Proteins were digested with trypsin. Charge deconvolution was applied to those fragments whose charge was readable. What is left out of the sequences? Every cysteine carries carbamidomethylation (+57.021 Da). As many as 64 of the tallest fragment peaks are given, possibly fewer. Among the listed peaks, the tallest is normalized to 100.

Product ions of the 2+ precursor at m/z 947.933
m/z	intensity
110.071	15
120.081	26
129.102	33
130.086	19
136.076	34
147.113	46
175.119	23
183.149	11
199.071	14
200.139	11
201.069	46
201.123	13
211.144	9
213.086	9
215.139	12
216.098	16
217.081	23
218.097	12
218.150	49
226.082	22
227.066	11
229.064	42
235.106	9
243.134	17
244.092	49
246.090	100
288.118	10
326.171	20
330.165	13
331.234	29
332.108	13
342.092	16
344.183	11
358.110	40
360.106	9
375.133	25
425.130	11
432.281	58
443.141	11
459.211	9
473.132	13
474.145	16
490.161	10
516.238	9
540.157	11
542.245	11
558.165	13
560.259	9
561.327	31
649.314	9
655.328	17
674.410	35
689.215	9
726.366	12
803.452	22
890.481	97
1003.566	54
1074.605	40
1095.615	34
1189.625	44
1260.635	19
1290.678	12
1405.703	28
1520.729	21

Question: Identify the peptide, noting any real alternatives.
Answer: MNEDDTDALSELETLAK
ID confidence: near certain, 99%

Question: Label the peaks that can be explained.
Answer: 147.113: y1; 218.150: y2; 331.234: y3; 432.281: y4; 561.327: y5; 674.410: y6; 803.452: y7; 890.481: y8; 1003.566: y9; 1074.605: y10; 1189.625: y11; 1290.678: y12; 1405.703: y13; 1520.729: y14; 246.090: b2; 375.133: b3; 490.161: b4; 129.102: y1-18; 130.086: y1-17; 200.139: y2-18; 201.123: y2-17; 229.064: b2-17; 358.110: b3-17; 473.132: b4-17; 689.215: b6-17; 218.097: a2; 199.071: int(DT-18); 215.139: int(TL); 216.098: int(NE-28); 217.081: int(DT); 226.082: int(NE-18); 243.134: int(EL); 244.092: int(NE); 288.118: int(TDA); 326.171: int(LET-18); 330.165: int(LSE); 332.108: int(DDT); 342.092: int(EDD-18); 344.183: int(LET); 360.106: int(EDD); 459.211: int(SELE); 474.145: int(NEDD)

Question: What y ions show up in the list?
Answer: y1, y2, y3, y4, y5, y6, y7, y8, y9, y10, y11, y12, y13 and y14.

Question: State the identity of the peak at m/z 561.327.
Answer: The signal at m/z 561.327 corresponds to y5, namely the last 5 residues (ETLAK), charge 1+.

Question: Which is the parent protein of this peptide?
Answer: SFRICE_013274 (SFRICE_013274, A0A2H1WMB0, Spodoptera frugiperda), residues 2766 to 2782; it is shared, with other genes numbering 1.